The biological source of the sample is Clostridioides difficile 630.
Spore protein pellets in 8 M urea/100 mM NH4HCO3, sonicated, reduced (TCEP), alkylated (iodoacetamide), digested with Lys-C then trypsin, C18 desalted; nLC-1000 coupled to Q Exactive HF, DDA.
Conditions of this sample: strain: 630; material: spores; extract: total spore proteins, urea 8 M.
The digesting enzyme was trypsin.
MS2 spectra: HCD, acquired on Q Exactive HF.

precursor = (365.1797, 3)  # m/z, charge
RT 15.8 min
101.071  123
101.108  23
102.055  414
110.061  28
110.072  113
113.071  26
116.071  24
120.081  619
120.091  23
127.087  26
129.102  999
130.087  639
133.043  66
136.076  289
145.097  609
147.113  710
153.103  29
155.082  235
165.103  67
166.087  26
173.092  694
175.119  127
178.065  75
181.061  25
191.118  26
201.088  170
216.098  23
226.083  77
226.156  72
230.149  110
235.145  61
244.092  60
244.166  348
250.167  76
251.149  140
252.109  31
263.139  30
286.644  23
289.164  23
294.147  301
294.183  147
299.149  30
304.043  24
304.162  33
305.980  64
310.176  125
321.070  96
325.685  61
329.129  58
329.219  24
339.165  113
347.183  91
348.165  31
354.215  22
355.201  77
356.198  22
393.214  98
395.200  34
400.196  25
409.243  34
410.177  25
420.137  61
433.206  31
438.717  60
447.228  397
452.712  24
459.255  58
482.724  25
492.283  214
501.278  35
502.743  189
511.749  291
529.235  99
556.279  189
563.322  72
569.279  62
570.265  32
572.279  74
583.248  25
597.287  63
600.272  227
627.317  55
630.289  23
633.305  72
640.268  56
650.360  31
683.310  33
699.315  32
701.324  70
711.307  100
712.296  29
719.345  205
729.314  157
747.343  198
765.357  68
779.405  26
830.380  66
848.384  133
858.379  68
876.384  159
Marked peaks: immonium K = 101.108; immonium E = 102.055; immonium F = 120.081; y1-H2O = 129.102; y1-NH3 = 130.087; y1 = 147.113; a2 = 173.092; b2 = 201.088; y2 = 294.183; y5²⁺ = 325.685; internal NER = 400.196; y7-NH3²⁺ = 438.717; y7²⁺ = 447.228; y8-H2O²⁺ = 502.743; y8²⁺ = 511.749; internal ENER = 529.235; a5 = 572.279; b5-NH3 = 583.248; b5 = 600.272; y5 = 650.360; a6 = 701.324; b6-H2O = 711.307; b6-NH3 = 712.296; b6 = 729.314; y6 = 779.405
Assignment: AENEREAFK 99%
Theoretical neutral mass: 1092.5200 Da | Matched intensity: 50% | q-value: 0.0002 | From protein: Putative competence-damage inducible protein (cinA, Q18BS8) | Protein positions: 224-232 | Precursor neutral mass: 1092.517 Da | Residues whose order the peaks leave open: none